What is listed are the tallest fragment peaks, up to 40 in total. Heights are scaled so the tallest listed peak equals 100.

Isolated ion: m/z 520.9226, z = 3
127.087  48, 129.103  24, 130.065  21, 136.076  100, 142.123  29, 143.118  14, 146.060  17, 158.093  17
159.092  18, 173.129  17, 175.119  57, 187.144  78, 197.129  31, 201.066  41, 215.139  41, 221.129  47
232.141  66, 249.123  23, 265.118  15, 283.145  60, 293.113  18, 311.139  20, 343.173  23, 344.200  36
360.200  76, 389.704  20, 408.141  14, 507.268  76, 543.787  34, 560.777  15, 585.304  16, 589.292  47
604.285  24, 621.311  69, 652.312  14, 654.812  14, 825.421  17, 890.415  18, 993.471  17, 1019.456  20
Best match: ITFYEDK[+43.0058]NFQGR
Confidence in the match: probable, 90%
PTMs: carbamylation on K7 | Formula: C70H101N19O22 | Monoisotopic mass: 1559.7369 Da | Intensity explained: 69% | Precursor neutral mass: 1559.746 Da
Peaks accounted for:
175.12 → y1
232.14 → y2
360.20 → y3
507.27 → y4
621.31 → y5
215.14 → b2
158.09 → y1-NH3
343.17 → y3-NH3
604.29 → y5-NH3
890.42 → y7-NH3
1019.46 → y8-NH3
197.13 → b2-H2O
344.20 → b3-H2O
187.14 → a2
221.13 → int. TF-CO
249.12 → int. TF
265.12 → int. YE-CO
283.15 → int. FY-CO
293.11 → int. YE
311.14 → int. FY
408.14 → int. YED
136.08 → Y immonium

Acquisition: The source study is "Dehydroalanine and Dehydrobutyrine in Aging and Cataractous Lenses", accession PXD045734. This sample is of Homo sapiens origin. Recorded for this sample: material: lens fiber cells; extract: urea-insoluble fraction; lens region: outer nucleus. The protease here was trypsin. MS/MS on Q Exactive, fragmentation by HCD.